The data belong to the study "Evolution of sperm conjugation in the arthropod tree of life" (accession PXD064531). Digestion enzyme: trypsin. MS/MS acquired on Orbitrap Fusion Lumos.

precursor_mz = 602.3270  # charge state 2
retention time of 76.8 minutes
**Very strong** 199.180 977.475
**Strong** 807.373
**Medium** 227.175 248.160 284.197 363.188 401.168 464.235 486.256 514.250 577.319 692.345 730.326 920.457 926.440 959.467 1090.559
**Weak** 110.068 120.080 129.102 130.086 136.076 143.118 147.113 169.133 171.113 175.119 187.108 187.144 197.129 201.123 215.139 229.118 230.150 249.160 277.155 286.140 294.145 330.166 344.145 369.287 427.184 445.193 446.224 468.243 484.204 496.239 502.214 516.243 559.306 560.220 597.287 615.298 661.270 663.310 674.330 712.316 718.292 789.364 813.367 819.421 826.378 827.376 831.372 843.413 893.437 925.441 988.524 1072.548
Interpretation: IIGIDDITDTK 99%
Mods: none | Elemental formula: C52H90N12O20 | Monoisotopic mass: 1202.6394 Da | Matched intensity: 80% | Cleavages seen: 10 of 10 | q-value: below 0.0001 | Protein match: Aquaporin (g.41664, A0A1B6GHW5) | Protein positions: 38-48 | Neutral mass: 1202.639 Da
Identified fragments: 147.113 y1, 248.160 y2, 363.188 y3, 464.235 y4, 577.319 y5, 692.345 y6, 807.373 y7, 920.457 y8, 977.475 y9, 1090.559 y10, 227.175 b2, 284.197 b3, 129.102 y1-H2O, 130.086 y1-NH3, 230.150 y2-H2O, 446.224 y4-H2O, 559.306 y5-H2O, 674.330 y6-H2O, 789.364 y7-H2O, 959.467 y9-H2O, 1072.548 y10-H2O, 199.180 a2, 143.118 internal IG-CO, 171.113 internal IG, 187.144 internal IT-CO, 197.129 internal IT-H2O, 201.123 internal ID-CO, 215.139 internal IT, 229.118 internal ID, 286.140 internal GID, 330.166 internal DIT, 344.145 internal IDD, 401.168 internal GIDD, 445.193 internal DDIT
Another precursor seems to contribute: YIVYFPEDR (2+, m/z 601.30): 175.119 y1, 277.155 b2, 516.243 y4, 663.310 y5, 826.378 y6, 925.441 y7